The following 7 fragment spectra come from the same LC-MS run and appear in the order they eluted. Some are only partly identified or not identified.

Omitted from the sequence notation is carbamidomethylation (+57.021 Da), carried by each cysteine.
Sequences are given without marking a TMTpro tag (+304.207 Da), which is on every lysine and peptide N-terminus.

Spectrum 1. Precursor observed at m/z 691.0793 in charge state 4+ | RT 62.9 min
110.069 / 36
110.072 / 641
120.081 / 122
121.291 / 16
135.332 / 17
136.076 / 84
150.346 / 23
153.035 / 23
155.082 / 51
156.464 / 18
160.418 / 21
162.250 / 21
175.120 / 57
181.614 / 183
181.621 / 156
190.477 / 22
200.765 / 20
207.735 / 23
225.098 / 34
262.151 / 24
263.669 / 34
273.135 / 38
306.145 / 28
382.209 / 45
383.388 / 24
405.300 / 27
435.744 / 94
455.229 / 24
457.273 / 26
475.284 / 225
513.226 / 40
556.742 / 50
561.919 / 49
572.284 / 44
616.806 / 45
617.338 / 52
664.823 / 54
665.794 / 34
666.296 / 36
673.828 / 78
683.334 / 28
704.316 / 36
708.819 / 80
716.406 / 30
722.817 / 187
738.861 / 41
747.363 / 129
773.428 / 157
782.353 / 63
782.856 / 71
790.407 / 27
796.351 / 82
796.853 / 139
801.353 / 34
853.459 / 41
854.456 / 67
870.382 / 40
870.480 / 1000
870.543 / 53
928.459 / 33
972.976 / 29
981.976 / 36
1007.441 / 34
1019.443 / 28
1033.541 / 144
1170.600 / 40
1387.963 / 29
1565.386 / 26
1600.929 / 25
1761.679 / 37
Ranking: {"TS(+79.97)PMSHSFANFHYPGVQNLSR": 0.75, "T(+79.97)SPMSHSFANFHYPGVQNLSR": 0.20}
Assigned peaks (first sequence): 110.072 H immonium | 120.081 F immonium | 136.076 Y immonium | 155.082 int PG | 175.120 y1 | 225.098 int SH | 262.151 y2 | 306.145 int SFA | 382.209 int PGVQ | 435.744 y8(2+) | 475.284 b2-H3PO4 | 513.226 b6(2+) | 556.742 b7(2+) | 616.806 b9-H3PO4(2+) | 617.338 y5 | 665.794 b9(2+) | 666.296 b9(2+)+i | 673.828 b10-H3PO4(2+) | 716.406 y6 | 722.817 b10(2+) | 747.363 b11-H3PO4(2+) | 773.428 y7 | 790.407 b5-H3PO4 | 796.351 b11(2+) | 796.853 b11(2+)+i | 801.353 b4 | 853.459 y8-NH3 | 870.382 b5-H2O | 870.480 y8 | 928.459 y16-H2O(2+) | 1007.441 b6-H2O | 1033.541 y9 | 1170.600 y10

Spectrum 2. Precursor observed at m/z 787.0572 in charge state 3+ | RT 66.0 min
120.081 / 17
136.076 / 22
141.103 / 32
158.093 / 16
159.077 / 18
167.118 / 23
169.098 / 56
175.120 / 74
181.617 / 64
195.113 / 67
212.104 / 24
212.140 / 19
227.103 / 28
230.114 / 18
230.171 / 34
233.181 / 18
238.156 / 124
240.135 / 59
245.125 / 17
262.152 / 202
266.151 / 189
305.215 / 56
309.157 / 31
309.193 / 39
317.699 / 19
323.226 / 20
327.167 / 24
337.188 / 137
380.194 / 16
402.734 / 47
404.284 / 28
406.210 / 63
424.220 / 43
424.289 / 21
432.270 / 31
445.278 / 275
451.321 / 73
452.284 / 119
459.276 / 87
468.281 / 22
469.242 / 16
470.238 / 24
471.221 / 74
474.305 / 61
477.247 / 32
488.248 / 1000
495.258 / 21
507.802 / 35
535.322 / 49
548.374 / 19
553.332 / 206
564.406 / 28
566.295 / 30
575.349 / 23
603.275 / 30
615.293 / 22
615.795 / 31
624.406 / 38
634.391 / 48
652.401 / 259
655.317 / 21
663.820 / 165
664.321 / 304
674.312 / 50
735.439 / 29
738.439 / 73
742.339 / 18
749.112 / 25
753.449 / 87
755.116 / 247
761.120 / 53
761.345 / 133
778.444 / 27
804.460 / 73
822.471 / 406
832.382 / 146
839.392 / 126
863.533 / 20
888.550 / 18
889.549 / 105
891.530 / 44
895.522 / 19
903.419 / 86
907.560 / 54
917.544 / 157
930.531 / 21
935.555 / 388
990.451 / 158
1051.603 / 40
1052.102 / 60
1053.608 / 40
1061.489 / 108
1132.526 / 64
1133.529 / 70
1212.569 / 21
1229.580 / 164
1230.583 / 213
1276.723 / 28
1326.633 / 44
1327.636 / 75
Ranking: {"FTVTS(+79.97)LPPAASAASADPESR": 0.98}
Assigned peaks: 120.081 F immonium | 141.103 int PA-CO | 158.093 y1-NH3 | 159.077 int AS | 167.118 int PP-CO | 169.098 int PA | 175.120 y1 | 195.113 int PP | 212.104 int AAS-H2O | 227.103 int PE | 230.114 int AAS | 240.135 int PAA | 245.125 y2-NH3 | 262.152 y2 | 266.151 int PPA | 305.215 whole tag | 327.167 int PAAS | 337.188 int PPAA | 424.220 int PPAAS | 424.289 a1 | 452.284 b1 | 469.242 int PAASAA | 470.238 y4-H2O | 471.221 y4-NH3 | 488.248 y4 | 495.258 int PPAASA | 535.322 b2-H2O | 553.332 b2 | 603.275 y5 | 615.293 y13(2+) | 615.795 y13(2+)+i | 624.406 a3 | 634.391 b3-H2O | 652.401 b3 | 663.820 y14(2+) | 674.312 y6 | 735.439 b4-H2O | 753.449 b4 | 761.345 y7 | 822.471 b5-H3PO4 | 832.382 y8 | 903.419 y9 | 935.555 b6-H3PO4 | 990.451 y10 | 1061.489 y11 | 1132.526 y12 | 1133.529 y12+i | 1229.580 y13 | 1230.583 y13+i | 1326.633 y14

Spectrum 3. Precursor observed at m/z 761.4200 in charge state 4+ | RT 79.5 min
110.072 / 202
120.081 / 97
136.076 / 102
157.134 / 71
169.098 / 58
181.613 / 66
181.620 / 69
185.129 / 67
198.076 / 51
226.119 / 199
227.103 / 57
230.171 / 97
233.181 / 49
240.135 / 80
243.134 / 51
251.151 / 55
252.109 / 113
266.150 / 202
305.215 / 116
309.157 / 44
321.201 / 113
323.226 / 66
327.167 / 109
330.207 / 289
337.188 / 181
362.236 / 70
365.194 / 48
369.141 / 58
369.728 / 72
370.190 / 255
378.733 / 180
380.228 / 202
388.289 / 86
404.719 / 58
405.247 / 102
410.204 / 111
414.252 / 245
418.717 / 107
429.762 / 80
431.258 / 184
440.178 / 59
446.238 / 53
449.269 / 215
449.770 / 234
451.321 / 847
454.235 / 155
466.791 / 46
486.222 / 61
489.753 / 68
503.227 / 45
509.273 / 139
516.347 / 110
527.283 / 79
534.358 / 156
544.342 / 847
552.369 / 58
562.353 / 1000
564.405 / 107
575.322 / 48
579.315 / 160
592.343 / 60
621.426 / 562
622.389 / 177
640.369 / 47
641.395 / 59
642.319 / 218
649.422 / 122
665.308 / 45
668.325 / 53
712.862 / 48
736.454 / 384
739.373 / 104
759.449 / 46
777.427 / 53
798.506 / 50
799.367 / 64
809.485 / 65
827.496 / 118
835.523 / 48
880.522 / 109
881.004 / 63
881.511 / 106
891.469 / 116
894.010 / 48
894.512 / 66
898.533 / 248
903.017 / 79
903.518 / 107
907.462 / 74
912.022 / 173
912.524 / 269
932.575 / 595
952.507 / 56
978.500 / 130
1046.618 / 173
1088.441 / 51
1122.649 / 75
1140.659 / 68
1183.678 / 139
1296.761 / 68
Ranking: {"GS(+79.97)LPPAALEPQTTVIHNPVDGIK": 0.99}
Assigned peaks: 110.072 H immonium | 240.135 int PAA | 266.150 int PPA | 305.215 whole tag | 309.157 int PQT-H2O | 327.167 int PQT | 337.188 int PPAA | 362.236 b1 | 365.194 int IHN | 431.258 b2-H3PO4 | 451.321 y1 | 466.791 y6(2+) | 527.283 int PQTTV | 544.342 b3-H3PO4 | 564.405 y2 | 579.315 int PPAALE | 592.343 y8(2+) | 621.426 y3 | 640.369 y9-NH3(2+) | 641.395 b4-H3PO4 | 642.319 b3 | 736.454 y4 | 739.373 b4 | 809.485 b6-H3PO4 | 835.523 y5 | 880.522 b7-H3PO4 | 903.017 y14-H2O(2+) | 903.518 y14-H2O(2+)+i | 907.462 b6 | 912.022 y14(2+) | 912.524 y14(2+)+i | 932.575 y6 | 978.500 b7 | 1046.618 y7 | 1122.649 b9-H3PO4 | 1183.678 y8 | 1296.761 y9

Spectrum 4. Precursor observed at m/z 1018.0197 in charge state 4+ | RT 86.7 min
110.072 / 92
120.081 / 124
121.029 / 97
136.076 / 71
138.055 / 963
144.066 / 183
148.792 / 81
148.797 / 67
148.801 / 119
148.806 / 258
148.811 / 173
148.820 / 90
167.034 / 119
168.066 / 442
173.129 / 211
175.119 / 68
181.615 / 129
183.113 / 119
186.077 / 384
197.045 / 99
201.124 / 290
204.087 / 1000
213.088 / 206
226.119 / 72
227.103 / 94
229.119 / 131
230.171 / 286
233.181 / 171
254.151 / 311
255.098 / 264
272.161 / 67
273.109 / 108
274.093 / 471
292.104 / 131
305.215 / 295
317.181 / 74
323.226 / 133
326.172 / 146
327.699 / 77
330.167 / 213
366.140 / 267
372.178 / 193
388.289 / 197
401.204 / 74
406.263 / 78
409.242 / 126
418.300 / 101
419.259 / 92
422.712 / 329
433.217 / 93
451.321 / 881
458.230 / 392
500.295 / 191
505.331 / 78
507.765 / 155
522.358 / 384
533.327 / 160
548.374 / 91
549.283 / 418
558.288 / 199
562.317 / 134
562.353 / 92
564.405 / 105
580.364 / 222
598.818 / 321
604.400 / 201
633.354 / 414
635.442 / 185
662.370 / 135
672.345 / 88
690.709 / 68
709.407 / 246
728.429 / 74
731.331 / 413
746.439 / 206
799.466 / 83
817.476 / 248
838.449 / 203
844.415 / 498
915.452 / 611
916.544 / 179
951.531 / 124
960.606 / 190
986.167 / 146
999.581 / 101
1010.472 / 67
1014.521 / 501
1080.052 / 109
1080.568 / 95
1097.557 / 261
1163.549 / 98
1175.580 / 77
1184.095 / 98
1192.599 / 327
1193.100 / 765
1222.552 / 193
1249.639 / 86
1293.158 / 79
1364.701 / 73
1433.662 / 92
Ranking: {"TS(+79.97)SALAVTVEAASLPEEEKEEEELEEEK": 0.60, "TSS(+79.97)ALAVTVEAASLPEEEKEEEELEEEK": 0.30}
Assigned peaks (first sequence): 254.151 int SAL-H2O | 272.161 int SAL | 305.215 whole tag | 330.167 int TVE | 372.178 int EEL | 401.204 int TVEA | 406.263 b1 | 451.321 y1 | 562.317 b3-H3PO4 | 562.353 y2-H2O | 580.364 y2 | 633.354 b4-H3PO4 | 709.407 y3 | 731.331 b4 | 746.439 b5-H3PO4 | 817.476 b6-H3PO4 | 838.449 y4 | 844.415 b5 | 915.452 b6 | 916.544 b7-H3PO4 | 951.531 y5 | 1014.521 b7 | 1080.568 y6 | 1097.557 b8-H2O | 1184.095 y14-NH3(2+) | 1192.599 y14(2+) | 1193.100 y14(2+)+i | 1293.158 b19-NH3(2+)

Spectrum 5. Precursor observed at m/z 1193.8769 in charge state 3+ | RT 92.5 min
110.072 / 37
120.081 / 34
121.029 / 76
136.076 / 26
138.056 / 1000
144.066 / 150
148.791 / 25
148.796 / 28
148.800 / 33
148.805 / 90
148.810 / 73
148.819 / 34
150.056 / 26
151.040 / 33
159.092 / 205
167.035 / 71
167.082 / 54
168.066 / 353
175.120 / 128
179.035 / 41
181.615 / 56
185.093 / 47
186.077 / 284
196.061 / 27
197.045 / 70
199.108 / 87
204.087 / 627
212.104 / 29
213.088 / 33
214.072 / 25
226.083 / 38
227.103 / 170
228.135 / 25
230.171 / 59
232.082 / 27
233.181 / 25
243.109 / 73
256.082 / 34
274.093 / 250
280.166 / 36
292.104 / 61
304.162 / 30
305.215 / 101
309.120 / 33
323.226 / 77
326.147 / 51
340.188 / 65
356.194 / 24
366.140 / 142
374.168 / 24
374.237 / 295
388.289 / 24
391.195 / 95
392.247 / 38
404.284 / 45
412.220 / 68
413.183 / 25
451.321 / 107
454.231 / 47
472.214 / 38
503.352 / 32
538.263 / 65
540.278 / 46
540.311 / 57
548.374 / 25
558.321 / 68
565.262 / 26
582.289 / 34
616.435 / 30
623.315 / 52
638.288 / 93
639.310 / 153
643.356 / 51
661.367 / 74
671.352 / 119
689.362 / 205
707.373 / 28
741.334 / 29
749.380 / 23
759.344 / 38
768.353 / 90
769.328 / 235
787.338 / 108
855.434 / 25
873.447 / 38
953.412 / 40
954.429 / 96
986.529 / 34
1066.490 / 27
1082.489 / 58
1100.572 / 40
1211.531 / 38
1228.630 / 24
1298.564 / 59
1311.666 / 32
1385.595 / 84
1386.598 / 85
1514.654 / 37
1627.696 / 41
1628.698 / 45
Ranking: {"S(+79.97)PSMPSLNQTWPELNQSSEQWETFSER": 0.99}
Assigned peaks: 120.081 F immonium | 159.092 W immonium | 175.120 y1 | 304.162 y2 | 305.215 whole tag | 340.188 int PEL | 356.194 int LNQ | 374.168 y3-NH3 | 391.195 y3 | 412.220 int PSLN | 413.183 int WPE | 454.231 int PELN | 472.214 b1 | 538.263 y4 | 540.278 int PSLNQ | 558.321 b3-H3PO4 | 582.289 int PELNQ | 638.288 b3-H2O | 639.310 y5 | 689.362 b4-H3PO4 | 759.344 a4 | 768.353 y6 | 769.328 b4-H2O | 787.338 b4 | 873.447 b6-H3PO4 | 953.412 b6-H2O | 954.429 y7 | 986.529 b7-H3PO4 | 1066.490 b7-H2O | 1082.489 y8 | 1100.572 b8-H3PO4 | 1211.531 y9 | 1228.630 b9-H3PO4 | 1298.564 y10 | 1385.595 y11 | 1386.598 y11+i | 1627.696 y13 | 1628.698 y13+i

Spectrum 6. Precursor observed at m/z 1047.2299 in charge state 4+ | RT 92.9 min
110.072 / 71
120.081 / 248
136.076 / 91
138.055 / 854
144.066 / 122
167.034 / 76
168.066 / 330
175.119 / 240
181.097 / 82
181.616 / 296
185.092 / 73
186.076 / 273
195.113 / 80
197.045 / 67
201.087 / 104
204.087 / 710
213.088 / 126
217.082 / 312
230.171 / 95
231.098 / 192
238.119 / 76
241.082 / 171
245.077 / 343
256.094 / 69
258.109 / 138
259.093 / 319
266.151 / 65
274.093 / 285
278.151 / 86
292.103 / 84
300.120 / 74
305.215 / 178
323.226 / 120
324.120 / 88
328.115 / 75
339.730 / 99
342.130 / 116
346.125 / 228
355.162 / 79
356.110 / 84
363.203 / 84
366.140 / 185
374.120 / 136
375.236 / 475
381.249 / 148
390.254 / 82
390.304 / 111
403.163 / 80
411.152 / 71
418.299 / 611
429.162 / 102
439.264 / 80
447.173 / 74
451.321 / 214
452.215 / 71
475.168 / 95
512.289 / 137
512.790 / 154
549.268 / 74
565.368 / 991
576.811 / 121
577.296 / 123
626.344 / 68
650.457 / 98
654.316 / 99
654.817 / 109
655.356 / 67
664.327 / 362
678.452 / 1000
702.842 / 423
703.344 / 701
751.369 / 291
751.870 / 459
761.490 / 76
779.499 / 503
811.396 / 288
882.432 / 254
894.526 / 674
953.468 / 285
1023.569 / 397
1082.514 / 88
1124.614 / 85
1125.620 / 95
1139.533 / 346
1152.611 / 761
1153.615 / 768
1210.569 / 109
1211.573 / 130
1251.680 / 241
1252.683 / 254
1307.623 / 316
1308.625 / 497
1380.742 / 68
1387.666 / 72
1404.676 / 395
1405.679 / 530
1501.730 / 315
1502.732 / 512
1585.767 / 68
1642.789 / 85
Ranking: {"LFITDEEVGAEETETDTFDGT(+79.97)PPPAGEAAFSSDSLR": 0.35, "LFITDEEVGAEET(+79.97)ETDTFDGTPPPAGEAAFSSDSLR": 0.25, "LFITDEEVGAEETET(+79.97)DTFDGTPPPAGEAAFSSDSLR": 0.20, "LFITDEEVGAEETETDT(+79.97)FDGTPPPAGEAAFSSDSLR": 0.20}
Assigned peaks (first sequence): 120.081 F immonium | 175.119 y1 | 195.113 int PP | 201.087 int AE | 213.088 int ET-H2O | 217.082 int TD | 231.098 int ET | 241.082 int EE-H2O | 245.077 int DE | 258.109 int GAE | 259.093 int EE | 266.151 int PPA | 305.215 whole tag | 328.115 int TDE-H2O | 346.125 int TDE | 355.162 int PAGE | 356.110 int DEE-H2O | 363.203 int PPPA | 374.120 int DEE | 375.236 y3 | 390.304 a1 | 418.299 b1 | 447.173 int TETD | 452.215 int PPAGE | 475.168 int TDEE | 549.268 int PPPAGE | 565.368 b2 | 577.296 y5 | 650.457 a3 | 654.316 y13(2+) | 654.817 y13(2+)+i | 664.327 y6 | 678.452 b3 | 702.842 y14(2+) | 703.344 y14(2+)+i | 751.369 y15(2+) | 751.870 y15(2+)+i | 761.490 b4-H2O | 779.499 b4 | 811.396 y7 | 882.432 y8 | 894.526 b5 | 953.468 y9 | 1023.569 b6 | 1082.514 y10 | 1124.614 a7 | 1125.620 a7+i | 1139.533 y11 | 1152.611 b7 | 1153.615 b7+i | 1210.569 y12 | 1211.573 y12+i | 1251.680 b8 | 1252.683 b8+i | 1307.623 y13 | 1308.625 y13+i | 1404.676 y14 | 1405.679 y14+i | 1501.730 y15 | 1502.732 y15+i

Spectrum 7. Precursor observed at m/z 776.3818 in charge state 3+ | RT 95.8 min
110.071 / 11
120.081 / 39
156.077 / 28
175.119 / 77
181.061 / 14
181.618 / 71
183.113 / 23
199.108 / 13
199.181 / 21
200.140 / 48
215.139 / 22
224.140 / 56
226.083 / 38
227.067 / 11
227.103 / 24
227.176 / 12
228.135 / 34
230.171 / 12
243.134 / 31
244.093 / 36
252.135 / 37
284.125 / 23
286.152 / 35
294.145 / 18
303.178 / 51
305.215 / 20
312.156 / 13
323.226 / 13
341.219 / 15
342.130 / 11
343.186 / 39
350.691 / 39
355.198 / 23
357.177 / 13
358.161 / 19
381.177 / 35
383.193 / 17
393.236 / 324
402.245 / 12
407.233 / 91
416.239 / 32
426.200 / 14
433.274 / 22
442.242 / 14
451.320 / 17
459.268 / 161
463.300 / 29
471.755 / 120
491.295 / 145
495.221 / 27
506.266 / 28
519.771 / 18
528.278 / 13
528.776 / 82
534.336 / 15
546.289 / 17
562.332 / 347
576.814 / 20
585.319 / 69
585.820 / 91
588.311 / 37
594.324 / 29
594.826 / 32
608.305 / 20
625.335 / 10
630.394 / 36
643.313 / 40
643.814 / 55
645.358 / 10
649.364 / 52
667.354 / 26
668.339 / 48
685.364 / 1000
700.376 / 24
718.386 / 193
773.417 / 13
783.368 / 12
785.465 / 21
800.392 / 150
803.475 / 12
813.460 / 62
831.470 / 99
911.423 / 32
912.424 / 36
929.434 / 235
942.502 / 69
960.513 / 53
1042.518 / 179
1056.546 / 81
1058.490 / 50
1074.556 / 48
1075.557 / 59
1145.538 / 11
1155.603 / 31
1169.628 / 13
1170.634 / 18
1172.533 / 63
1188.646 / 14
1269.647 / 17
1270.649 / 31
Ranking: {"WASS(+79.97)LENLLEDPEGVQR": 0.98}
Assigned peaks: 175.119 y1 | 199.108 int PE-CO | 199.181 int LL-CO | 200.140 int NL-CO | 215.139 int LE-CO | 226.083 int EN-H2O | 227.103 int PE | 227.176 int LL | 228.135 int NL | 243.134 int LE | 244.093 int EN | 284.125 int PEG | 286.152 y2-NH3 | 303.178 y2 | 305.215 whole tag | 341.219 int NLL | 342.130 int EDP | 343.186 y6(2+) | 357.177 int LEN | 358.161 int LED | 383.193 int PEGV | 402.245 y3 | 442.242 y4-NH3 | 459.268 y4 | 463.300 a1 | 491.295 b1 | 534.336 a2 | 562.332 b2 | 588.311 y5 | 649.364 b3 | 667.354 y6-H2O | 668.339 y6-NH3 | 685.364 y6 | 718.386 b4-H3PO4 | 783.368 y7-NH3 | 800.392 y7 | 831.470 b5-H3PO4 | 960.513 b6-H3PO4 | 1042.518 y9 | 1058.490 b6 | 1074.556 b7-H3PO4 | 1075.557 b7-H3PO4+i | 1155.603 y10 | 1172.533 b7 | 1269.647 y11

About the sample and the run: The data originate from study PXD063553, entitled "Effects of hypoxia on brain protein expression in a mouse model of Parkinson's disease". Sample from Mus musculus. The study tests whether chronic continuous hypoxia (11% oxygen) prevents neurodegeneration in a mouse Parkinson's disease model made by intrastriatal injection of alpha-synuclein preformed fibrils, with alpha-synuclein monomer as the control. Substantia nigra proteomes and phosphoproteomes from four groups (monomer or fibril injection, each under normoxia or hypoxia) were quantified by TMTpro multiplexing. Protease: trypsin. Fragmented by HCD.